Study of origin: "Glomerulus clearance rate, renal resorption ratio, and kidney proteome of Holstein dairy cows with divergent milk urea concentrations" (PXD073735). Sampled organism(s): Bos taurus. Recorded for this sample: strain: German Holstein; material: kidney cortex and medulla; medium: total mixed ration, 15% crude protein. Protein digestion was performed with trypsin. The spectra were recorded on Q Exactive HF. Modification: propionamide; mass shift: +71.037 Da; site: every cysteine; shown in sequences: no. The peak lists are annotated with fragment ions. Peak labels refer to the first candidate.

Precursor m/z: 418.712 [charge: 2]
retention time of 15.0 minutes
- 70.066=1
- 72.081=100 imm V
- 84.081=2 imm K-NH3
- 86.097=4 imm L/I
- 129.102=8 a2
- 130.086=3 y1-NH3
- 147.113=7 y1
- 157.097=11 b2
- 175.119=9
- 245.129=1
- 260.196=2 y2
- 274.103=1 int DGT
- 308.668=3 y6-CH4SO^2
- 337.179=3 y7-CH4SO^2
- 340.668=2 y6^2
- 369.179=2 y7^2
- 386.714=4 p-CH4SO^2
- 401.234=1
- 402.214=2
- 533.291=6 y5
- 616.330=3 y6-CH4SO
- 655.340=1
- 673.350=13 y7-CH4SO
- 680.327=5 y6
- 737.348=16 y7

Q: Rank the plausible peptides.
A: VGM(+15.99)DGTLK
Chance of being right: 99%

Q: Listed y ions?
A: y1, y2, y5, y6 and y7.

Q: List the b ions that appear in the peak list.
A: b2.

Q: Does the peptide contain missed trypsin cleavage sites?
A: Missed sites: 0.

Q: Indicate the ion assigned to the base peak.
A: The peak at m/z 72.081 is the ion imm V, which here means the immonium ion of valine.